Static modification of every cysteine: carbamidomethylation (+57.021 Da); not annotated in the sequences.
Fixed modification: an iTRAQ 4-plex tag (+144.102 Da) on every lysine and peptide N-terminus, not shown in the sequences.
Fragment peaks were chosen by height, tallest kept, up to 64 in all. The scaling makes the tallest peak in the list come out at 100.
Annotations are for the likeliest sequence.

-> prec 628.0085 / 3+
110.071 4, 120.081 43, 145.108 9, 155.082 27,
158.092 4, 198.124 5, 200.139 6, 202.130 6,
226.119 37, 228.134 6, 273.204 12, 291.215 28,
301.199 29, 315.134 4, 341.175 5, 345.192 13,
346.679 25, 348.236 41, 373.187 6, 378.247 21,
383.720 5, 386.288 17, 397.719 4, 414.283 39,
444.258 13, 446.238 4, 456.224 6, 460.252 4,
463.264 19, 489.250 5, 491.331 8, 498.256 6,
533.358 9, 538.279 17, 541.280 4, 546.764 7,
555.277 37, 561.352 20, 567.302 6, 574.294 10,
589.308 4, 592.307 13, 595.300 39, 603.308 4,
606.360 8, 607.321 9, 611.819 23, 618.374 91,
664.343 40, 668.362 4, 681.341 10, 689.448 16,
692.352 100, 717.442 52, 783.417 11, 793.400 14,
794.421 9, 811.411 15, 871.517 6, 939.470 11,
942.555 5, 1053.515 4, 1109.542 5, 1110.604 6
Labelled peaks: 291.22 is y(1) | 378.25 is y(2) | 538.28 is y(3) | 595.30 is y(4) | 692.35 is y(5) | 346.68 is y(5)²⁺ | 793.40 is y(6) | 202.13 is b(1) | 301.20 is b(2) | 414.28 is b(3) | 561.35 is b(4) | 618.37 is b(5) | 717.44 is b(6) | 871.52 is b(8) | 942.56 is b(9) | 574.29 is y(10)-H2O²⁺ | 273.20 is a(2) | 386.29 is a(3) | 533.36 is a(4) | 689.45 is a(6) | 155.08 is int(PG) | 226.12 is int(PGA) | 373.19 is int(PGAF) | 120.08 is imm(F) | 145.11 is intact tag
Plausible peptides:
#1 GVLFGVPGAFTPGCSK (confident)
Formula: C81[13C]6H136N20[15N]2O22S
Theoretical neutral mass: 1881.0062 Da
Protein match: Peroxiredoxin-5, mitochondrial (Prdx5, P99029)
Organism: Mus musculus
Neutral mass: 1881.004 Da
Residues whose order the peaks leave open: P7-G8

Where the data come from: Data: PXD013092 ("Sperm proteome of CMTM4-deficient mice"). The sample comes from Mus musculus. The sample: material: sperm; itraq mix: Cmtm4 knockout and wild type. Digestion: trypsin. Measurements were performed with Q Exactive as the instrument.